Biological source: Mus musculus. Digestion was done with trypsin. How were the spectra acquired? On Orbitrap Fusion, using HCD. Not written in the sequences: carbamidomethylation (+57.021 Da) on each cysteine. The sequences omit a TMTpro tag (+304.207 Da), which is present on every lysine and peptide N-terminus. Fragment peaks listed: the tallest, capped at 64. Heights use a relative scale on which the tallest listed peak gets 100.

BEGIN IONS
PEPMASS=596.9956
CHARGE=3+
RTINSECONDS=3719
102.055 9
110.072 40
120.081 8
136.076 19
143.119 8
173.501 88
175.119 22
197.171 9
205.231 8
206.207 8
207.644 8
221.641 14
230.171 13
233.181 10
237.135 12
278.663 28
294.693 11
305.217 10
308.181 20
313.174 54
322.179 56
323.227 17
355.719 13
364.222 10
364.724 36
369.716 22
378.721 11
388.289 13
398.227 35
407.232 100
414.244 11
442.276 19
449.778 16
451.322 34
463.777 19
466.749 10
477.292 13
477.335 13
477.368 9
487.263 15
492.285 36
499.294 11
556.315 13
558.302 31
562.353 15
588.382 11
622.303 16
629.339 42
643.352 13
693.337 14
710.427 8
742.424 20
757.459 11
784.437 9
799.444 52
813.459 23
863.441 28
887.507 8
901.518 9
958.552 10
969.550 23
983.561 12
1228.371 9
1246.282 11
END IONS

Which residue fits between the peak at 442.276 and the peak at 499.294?
The match is glycine (G): gap 57.018, residue mass 57.021.

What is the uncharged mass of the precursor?
Subtract 1.00728 from the m/z and multiply the result by 3: 1787.965 Da.

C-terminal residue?
Arginine, i.e. R.

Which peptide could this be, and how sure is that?
HGGSLGLGLAAM[Oxidation]GTAR
Reliability: 99%

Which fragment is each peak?
immonium H 110.072
y1 175.119
b1 2+ 221.641
b3 2+ 278.663
intact tag 305.217
b4-H2O 2+ 313.174
b4 2+ 322.179
b5-H2O 2+ 369.716
b5 2+ 378.721
b6-H2O 2+ 398.227
b6 2+ 407.232
b1 442.276
b7 2+ 463.777
y5-CH4SO 487.263
b8 2+ 492.285
b2 499.294
b3 556.315
y6-CH4SO 558.302
y6 622.303
y7-CH4SO 629.339
b4 643.352
y7 693.337
y8-CH4SO 742.424
y9-CH4SO 799.444
b6 813.459
y9 863.441
y11-CH4SO 969.550
b8 983.561

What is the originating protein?
26S proteasome non-ATPase regulatory subunit 1 (Psmd1, Q3TXS7), residues 475 to 490.